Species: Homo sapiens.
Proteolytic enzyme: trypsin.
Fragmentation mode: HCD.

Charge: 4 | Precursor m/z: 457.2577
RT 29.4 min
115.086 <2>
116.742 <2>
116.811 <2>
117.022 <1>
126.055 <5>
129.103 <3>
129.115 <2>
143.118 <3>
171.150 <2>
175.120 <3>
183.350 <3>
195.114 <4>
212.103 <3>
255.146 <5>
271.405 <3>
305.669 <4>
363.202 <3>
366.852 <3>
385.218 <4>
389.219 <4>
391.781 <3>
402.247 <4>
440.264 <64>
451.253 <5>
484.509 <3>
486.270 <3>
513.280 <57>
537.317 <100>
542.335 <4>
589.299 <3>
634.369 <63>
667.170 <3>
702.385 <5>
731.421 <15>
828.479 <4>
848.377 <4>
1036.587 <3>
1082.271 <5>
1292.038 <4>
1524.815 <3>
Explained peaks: 175.120 [y1], 440.264 [y4], 537.317 [y5], 634.369 [y6], 731.421 [y7], 828.479 [y8], 385.218 [b3], 513.280 [b4], 305.669 [b5++], 451.253 [b8++], 255.146 [y2-NH3], 129.115 [a1], 195.114 [int PP], 363.202 [int PPPA], 389.219 [int PPPP], 486.270 [int PPPPP]
Candidates, best first:
1. RIDQPPPPPPPPPPAPR: very high
Modified residues: none
Chemical formula: C85H132N24O21
Bond coverage: 10 of 16
Protein match: Disabled homolog 2-interacting protein (DAB2IP, Q5VWQ8)
Location: 916-932
Order taken from the database: R1-D3, P14-P16